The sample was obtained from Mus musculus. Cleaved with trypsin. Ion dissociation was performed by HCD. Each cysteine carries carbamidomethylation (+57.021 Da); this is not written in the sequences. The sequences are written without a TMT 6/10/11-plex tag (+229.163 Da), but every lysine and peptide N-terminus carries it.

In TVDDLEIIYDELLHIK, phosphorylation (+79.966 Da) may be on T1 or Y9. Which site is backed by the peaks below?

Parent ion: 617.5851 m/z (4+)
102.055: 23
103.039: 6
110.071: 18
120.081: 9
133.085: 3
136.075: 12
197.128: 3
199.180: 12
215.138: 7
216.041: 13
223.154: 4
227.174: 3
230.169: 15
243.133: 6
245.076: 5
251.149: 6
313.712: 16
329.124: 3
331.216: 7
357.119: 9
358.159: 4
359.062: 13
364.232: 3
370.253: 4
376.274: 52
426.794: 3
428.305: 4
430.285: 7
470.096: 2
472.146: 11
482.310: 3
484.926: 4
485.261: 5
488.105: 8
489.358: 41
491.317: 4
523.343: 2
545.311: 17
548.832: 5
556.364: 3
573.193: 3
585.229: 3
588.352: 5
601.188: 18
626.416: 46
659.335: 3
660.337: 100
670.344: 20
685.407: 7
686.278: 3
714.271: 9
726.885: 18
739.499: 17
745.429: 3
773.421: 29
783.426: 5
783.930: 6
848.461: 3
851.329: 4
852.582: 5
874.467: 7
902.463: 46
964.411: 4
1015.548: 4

b(4) at 660.337, b(5) at 773.421 and b(6) at 902.463 will fit Y9 but will not fit T1. The modification is on Y9: TVDDLEIIY[Phospho]DELLHIK.

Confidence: firm
Fragment assignments:
376.274: y(1)
489.358: y(2)
626.416: y(3)
313.712: y(3)++
739.499: y(4)
370.253: y(4)++
852.582: y(5)
426.794: y(5)++
491.317: y(6)++
548.832: y(7)++
670.344: y(8)++
726.885: y(9)++
484.926: y(9)+++
783.426: y(10)++
331.216: b(1)
430.285: b(2)
545.311: b(3)
660.337: b(4)
773.421: b(5)
902.463: b(6)
1015.548: b(7)
482.310: y(6)-H2O++
745.429: a(5)
874.467: a(6)
199.180: int II-CO
215.138: int LE-CO
223.154: int LH-CO
227.174: int II
243.133: int LE
245.076: int DE
251.149: int LH
329.124: int IY[Phospho]-CO
357.119: int IY[Phospho]
358.159: int DLE
359.062: int Y[Phospho]D
364.232: int LLH
470.096: int Y[Phospho]DE-H2O
472.146: int IY[Phospho]D
488.105: int Y[Phospho]DE
585.229: int IIY[Phospho]D
601.188: int IY[Phospho]DE
102.055: immonium E
110.071: immonium H
136.075: immonium Y
216.041: immonium Y(ph)
230.169: intact tag
485.261: y(9)+++ isotope
783.930: y(10)++ isotope